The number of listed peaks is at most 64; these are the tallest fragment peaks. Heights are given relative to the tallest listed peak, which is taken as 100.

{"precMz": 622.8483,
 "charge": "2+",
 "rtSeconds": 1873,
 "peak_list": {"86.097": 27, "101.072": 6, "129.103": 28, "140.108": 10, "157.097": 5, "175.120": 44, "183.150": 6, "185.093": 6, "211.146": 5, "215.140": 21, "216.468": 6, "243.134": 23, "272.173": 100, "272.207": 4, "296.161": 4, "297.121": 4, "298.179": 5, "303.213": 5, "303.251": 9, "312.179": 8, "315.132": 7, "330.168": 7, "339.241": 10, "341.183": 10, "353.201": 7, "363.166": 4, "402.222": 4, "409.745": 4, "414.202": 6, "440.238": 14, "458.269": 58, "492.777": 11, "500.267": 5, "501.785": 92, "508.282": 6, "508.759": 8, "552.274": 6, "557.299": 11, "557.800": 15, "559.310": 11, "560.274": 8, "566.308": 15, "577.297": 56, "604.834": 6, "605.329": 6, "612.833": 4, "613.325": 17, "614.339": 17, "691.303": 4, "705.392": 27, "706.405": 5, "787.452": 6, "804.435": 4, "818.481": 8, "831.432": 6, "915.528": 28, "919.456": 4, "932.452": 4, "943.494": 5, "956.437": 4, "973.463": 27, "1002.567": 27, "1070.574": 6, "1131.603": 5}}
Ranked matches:
  IESPLKHQHR: very high, 99%
Elemental formula: C54H89N19O15; Explained intensity: 64%; Backbone bonds with an ion: 9 of 9; Source protein: mRNA export factor RAE1 (RAE1, P78406); Protein positions: 207-216; Taxon: Homo sapiens; Measured neutral mass: 1243.682 Da; Stretches of unproven order: none
What each peak is: 175.120 -> y1 | 312.179 -> y2 | 440.238 -> y3 | 577.297 -> y4 | 705.392 -> y5 | 353.201 -> y5(2+) | 818.481 -> y6 | 409.745 -> y6(2+) | 915.528 -> y7 | 458.269 -> y7(2+) | 1002.567 -> y8 | 501.785 -> y8(2+) | 1131.603 -> y9 | 566.308 -> y9(2+) | 243.134 -> b2 | 330.168 -> b3 | 1070.574 -> b9 | 560.274 -> y4-NH3 | 492.777 -> y8-H2O(2+) | 557.299 -> y9-H2O(2+) | 557.800 -> y9-NH3(2+) | 787.452 -> b7-H2O | 215.140 -> a2 | 614.339 -> parent-NH3(2+) | 157.097 -> internal SP-CO | 183.150 -> internal PL-CO | 185.093 -> internal SP | 211.146 -> internal PL | 298.179 -> internal SPL | 339.241 -> internal PLK | 86.097 -> immonium L/I | 101.072 -> immonium Q

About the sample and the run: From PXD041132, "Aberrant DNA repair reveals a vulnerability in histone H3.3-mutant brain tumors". Taxonomy: Homo sapiens. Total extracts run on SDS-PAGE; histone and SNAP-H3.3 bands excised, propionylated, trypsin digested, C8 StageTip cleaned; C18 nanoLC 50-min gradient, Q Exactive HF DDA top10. Conditions of this sample: strain: U2OS; material: cells (histone gel bands from total extract). The enzyme used for digestion was trypsin. Precursors were fragmented using HCD; instrument: Q Exactive HF.